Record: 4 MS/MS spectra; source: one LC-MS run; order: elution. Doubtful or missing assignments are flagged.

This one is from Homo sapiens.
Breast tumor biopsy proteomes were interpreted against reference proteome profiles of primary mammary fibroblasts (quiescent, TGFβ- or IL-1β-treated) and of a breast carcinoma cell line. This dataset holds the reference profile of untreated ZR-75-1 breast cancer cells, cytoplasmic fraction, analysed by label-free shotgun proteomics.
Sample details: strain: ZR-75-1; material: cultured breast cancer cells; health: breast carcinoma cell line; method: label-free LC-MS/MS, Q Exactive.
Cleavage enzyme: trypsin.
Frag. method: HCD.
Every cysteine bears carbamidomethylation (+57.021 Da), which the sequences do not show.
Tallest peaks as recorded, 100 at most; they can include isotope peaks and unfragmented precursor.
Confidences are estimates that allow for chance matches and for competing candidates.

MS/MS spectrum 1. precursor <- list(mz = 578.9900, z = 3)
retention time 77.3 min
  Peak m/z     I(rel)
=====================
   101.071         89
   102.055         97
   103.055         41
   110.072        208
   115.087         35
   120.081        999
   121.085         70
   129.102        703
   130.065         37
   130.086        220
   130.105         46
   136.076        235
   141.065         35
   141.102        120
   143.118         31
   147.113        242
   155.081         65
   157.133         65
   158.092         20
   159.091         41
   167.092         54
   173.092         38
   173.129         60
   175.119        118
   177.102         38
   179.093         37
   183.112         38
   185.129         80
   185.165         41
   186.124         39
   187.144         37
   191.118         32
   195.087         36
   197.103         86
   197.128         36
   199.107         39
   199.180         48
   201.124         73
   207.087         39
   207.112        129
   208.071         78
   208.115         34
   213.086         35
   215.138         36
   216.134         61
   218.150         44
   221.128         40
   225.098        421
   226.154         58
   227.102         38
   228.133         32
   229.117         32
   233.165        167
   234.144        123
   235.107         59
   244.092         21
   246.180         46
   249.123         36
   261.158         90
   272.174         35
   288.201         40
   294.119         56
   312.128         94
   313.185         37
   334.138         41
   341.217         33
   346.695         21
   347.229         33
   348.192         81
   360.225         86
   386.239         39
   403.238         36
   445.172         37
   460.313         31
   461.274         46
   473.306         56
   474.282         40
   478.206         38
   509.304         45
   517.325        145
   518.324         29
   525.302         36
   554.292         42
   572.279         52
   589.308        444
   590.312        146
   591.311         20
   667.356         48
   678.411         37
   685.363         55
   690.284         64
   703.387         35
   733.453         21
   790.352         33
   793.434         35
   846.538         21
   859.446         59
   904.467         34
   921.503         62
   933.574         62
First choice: FLGRDPKQDAFLLSK [0.99]
Precursor neutral mass: 1733.948 Da
Peak identities:
- y1 +K, 147.113
- y2 +S, 234.144
- y3 +L, 347.229
- y4 +L, 460.313
- y6 +AF, 678.411
- y8 +QD, 921.503
- y9++ +K, 525.302
- b2 +FL, 261.158
- b4 +GR, 474.282
- b5 +D, 589.308
- y1-H2O, 129.102
- y1-NH3, 130.086
- y2-H2O, 216.134
- y8-NH3, 904.467
- b5-NH3, 572.279
- a2, 233.165
- internal DAF, 334.138
- internal FLLS, 461.274
- imm Q, 101.071
- imm F, 120.081
- imm F 13C, 121.085
- y1-H2O 13C, 130.105
- b5 13C, 590.312
- b5 13C2, 591.311

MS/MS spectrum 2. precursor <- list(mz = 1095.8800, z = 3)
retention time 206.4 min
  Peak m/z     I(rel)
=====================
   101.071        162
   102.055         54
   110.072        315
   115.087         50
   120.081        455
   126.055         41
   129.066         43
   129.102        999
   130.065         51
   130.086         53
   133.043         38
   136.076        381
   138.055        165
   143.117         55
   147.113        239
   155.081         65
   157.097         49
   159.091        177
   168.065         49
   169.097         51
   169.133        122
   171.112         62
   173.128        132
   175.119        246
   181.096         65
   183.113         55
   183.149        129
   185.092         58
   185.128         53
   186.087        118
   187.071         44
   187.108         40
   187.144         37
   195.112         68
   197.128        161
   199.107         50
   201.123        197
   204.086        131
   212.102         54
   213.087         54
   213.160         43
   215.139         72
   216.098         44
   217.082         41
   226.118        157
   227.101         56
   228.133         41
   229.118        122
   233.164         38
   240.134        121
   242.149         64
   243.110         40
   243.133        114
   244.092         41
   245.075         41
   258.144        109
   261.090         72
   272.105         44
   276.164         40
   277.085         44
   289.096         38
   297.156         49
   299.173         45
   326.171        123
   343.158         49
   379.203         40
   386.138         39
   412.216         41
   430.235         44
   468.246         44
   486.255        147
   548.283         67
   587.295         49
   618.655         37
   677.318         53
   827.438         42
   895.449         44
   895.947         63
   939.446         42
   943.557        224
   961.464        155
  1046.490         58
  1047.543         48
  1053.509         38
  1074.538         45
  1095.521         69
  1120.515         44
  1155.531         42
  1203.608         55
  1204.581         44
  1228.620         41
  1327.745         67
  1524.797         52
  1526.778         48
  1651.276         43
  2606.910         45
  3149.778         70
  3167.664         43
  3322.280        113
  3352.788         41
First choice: DLKETLEFADQENQVAHLELGQVECQLK with an M+1 precursor [0.90]
Precursor neutral mass: 3284.618 Da (M+1 peak)
Peak identities:
- y1 +K, 147.113
- y4 +CQL, 548.283
- y5 +E, 677.318
- y8 +GQV, 961.464
- y9 +L, 1074.538
- y10 +E, 1203.608
- y13 +AHL, 1524.797
- y21++, 1228.620
- b2 +DL, 229.118
- b4 +KE, 486.255
- b5 +T, 587.295
- b9, 1047.543
- y1-H2O, 129.102
- y1-NH3, 130.086
- y18-NH3++, 1053.509
- b4-H2O, 468.246
- a2, 201.123
- internal QVA, 299.173
- imm Q, 101.071
- imm E, 102.055
- imm H, 110.072
- imm F, 120.081
- imm C(cam), 133.043

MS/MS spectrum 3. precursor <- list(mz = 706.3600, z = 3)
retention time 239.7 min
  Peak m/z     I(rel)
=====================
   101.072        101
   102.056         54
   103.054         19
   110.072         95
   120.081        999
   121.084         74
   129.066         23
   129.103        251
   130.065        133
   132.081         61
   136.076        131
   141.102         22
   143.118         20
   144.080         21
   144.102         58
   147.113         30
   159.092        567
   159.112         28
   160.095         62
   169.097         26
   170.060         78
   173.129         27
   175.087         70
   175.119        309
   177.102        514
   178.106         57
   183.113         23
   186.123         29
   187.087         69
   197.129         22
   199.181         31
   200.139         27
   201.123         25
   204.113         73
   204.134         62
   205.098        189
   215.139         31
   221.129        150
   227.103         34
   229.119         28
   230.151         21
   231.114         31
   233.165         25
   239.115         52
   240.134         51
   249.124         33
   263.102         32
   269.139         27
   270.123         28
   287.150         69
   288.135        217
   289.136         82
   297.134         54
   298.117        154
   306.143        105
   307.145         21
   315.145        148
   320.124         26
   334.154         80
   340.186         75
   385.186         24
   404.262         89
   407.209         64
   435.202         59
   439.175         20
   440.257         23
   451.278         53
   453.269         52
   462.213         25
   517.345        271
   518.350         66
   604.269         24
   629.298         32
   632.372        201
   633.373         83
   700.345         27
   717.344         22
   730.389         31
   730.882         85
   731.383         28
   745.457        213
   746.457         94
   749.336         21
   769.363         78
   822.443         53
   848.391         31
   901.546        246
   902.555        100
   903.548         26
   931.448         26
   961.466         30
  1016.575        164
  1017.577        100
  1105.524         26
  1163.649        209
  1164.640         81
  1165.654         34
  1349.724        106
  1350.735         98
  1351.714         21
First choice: GFTFWQWFDGVLDLTKR with an M+1 precursor [0.90]
Precursor neutral mass: 2116.058 Da (M+1 peak)
Peak identities:
- y1 +R, 175.119
- y3 +TK, 404.262
- y4 +L, 517.345
- y5 +D, 632.372
- y6 +L, 745.457
- y8 +GV, 901.546
- y8++, 451.278
- y9 +D, 1016.575
- y10 +F, 1163.649
- y11 +W, 1349.724
- b2 +GF, 205.098
- b3 +T, 306.143
- y12-H2O++, 730.389
- y12-NH3++, 730.882
- b2-H2O, 187.087
- b3-H2O, 288.135
- b4-H2O, 435.202
- b6-H2O, 749.336
- a2, 177.102
- precursor-NH3+++, 700.345
- internal LT-H2O, 197.129
- internal LD-CO, 201.123
- internal LT, 215.139
- internal FT-CO, 221.129
- internal LD, 229.119
- internal TK, 230.151
- internal FT-H2O, 231.114
- internal FT, 249.124
- internal FD, 263.102
- internal WQ-CO, 287.150
- internal WQ, 315.145
- internal FDG, 320.124
- internal FW, 334.154
- internal FWQ, 462.213
- imm Q, 101.072
- imm F, 120.081
- imm W, 159.092
- imm F 13C, 121.084
- imm W 13C, 160.095
- a2 13C, 178.106
- b3-H2O 13C, 289.136
- b3 13C, 307.145
- y4 13C, 518.350
- y5 13C, 633.373
- y12-NH3++ 13C, 731.383
- y6 13C, 746.457
- y8 13C, 902.555
- y9 13C, 1017.577
- y11 13C, 1350.735

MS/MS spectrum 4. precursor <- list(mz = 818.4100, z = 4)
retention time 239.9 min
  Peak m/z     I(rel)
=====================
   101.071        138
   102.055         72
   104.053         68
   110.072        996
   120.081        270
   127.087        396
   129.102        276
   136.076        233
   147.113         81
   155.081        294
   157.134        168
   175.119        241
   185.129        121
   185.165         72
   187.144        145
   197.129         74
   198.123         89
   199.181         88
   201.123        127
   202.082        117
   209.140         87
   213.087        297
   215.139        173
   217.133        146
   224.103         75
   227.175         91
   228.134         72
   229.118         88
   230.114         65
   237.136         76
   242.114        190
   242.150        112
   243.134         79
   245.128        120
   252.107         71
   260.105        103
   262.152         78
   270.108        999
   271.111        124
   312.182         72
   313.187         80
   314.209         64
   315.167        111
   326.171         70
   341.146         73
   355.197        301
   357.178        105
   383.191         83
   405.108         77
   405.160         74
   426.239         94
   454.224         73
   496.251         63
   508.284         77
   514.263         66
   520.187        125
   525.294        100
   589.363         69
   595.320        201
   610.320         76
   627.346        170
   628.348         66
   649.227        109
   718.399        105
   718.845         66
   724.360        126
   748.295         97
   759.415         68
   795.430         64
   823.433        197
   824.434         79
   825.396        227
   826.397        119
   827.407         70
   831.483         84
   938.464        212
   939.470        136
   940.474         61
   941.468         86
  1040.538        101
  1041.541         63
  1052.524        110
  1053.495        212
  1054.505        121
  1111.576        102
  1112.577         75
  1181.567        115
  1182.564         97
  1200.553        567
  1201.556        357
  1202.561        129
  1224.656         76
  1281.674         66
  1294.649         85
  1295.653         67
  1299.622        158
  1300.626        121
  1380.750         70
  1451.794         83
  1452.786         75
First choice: GPDLAVLQ[Deamidated]AEREVDILNHVFDDVESFVSR [0.65]; or GPDLAVLQAEREVDILN[Deamidated]HVFDDVESFVSR [0.25]; or GPDLAVLQAEREVDILNHVFDDVESFVSR with an M+1 precursor [0.10]
Precursor neutral mass: 3269.611 Da
Peak identities, taking the likeliest candidate:
- y1 +R, 175.119
- y2 +S, 262.152
- y4 +FV, 508.284
- y5 +S, 595.320
- y6 +E, 724.360
- y7 +V, 823.433
- y8 +D, 938.464
- y9 +D, 1053.495
- y10 +F, 1200.553
- y11 +V, 1299.622
- y12++ +H, 718.845
- b2 +GP, 155.081
- b3 +D, 270.108
- b4 +L, 383.191
- b5 +A, 454.224
- b8 +VLQ[Deamidated], 795.430
- y2-NH3, 245.128
- a2, 127.087
- a3, 242.114
- a4, 355.197
- internal LA-CO, 157.134
- internal LA, 185.129
- internal IL-CO, 199.181
- internal DL-CO, 201.123
- internal HV-CO, 209.140
- internal PD, 213.087
- internal LQ[Deamidated]-CO, 215.139
- internal IL, 227.175
- internal LN, 228.134
- internal DL, 229.118
- internal HV, 237.136
- internal LQ[Deamidated], 243.134
- internal NH, 252.107
- internal PDL, 326.171
- internal EREV, 514.263
- imm E, 102.055
- imm H, 110.072
- imm F, 120.081
- b3 13C, 271.111
- y7 13C, 824.434
- y8 13C, 939.470
- y8 13C2, 940.474
- y9 13C, 1054.505
- y10 13C, 1201.556
- y10 13C2, 1202.561
- y11 13C, 1300.626